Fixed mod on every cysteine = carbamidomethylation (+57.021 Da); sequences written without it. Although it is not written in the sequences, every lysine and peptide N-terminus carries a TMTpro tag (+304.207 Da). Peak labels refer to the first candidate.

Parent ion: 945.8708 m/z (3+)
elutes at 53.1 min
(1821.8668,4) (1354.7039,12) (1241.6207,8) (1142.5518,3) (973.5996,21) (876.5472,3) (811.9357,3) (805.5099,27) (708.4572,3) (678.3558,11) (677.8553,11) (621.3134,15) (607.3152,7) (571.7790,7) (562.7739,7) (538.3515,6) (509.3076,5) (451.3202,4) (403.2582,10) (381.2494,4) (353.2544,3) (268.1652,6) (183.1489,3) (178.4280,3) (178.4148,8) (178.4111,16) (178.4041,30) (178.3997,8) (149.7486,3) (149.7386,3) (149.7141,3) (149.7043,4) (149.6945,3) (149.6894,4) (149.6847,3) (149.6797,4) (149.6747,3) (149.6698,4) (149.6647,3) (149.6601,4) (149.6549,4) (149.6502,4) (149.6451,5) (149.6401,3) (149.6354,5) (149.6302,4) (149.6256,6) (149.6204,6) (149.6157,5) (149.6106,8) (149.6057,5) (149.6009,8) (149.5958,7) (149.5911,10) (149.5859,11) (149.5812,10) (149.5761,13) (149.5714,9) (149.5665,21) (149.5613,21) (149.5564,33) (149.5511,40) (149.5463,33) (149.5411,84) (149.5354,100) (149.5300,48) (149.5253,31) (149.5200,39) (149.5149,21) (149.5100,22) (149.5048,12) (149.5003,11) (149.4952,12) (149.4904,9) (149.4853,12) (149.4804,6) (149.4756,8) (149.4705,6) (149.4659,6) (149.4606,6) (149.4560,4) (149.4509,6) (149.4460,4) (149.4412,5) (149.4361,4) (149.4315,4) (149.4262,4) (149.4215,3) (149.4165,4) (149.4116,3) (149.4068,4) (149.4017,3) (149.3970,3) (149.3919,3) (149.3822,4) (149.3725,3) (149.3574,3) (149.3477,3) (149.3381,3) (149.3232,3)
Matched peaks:
- y1, 451.3202
- y2, 538.3515
- y4, 708.4572
- y5, 805.5099
- y5^2, 403.2582
- y6, 876.5472
- y7, 973.5996
- b9, 1142.5518
- b9^2, 571.7790
- b10, 1241.6207
- b10^2, 621.3134
- b11, 1354.7039
- b11^2, 677.8553
- b9-H2O^2, 562.7739
- b11^2+i, 678.3558
Top candidate: NGPHSNSSGVLPLGLQPAPGLSK
Chance of being right: 0.90
Mods: only the fixed ones; Molecular formula: C113[13C]14H209N31[15N]4O37; Theoretical neutral mass: 2834.5900 Da; Mass error: +0.2 ppm; Bonds covered: 9 of 22; Observed mass: 2834.591 Da; Residues whose order the peaks leave open: N1-G9, P12-Q16, G20-L21

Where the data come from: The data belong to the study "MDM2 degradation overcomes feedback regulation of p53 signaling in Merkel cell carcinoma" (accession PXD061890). The sample comes from Homo sapiens. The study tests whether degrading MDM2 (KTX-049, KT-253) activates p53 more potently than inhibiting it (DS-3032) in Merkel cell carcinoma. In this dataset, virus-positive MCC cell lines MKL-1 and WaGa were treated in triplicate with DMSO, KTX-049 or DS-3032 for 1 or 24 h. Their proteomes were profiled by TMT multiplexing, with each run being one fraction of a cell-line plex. Digestion of the proteins employed trypsin. MS2 spectra: HCD, acquired on Orbitrap Fusion Lumos.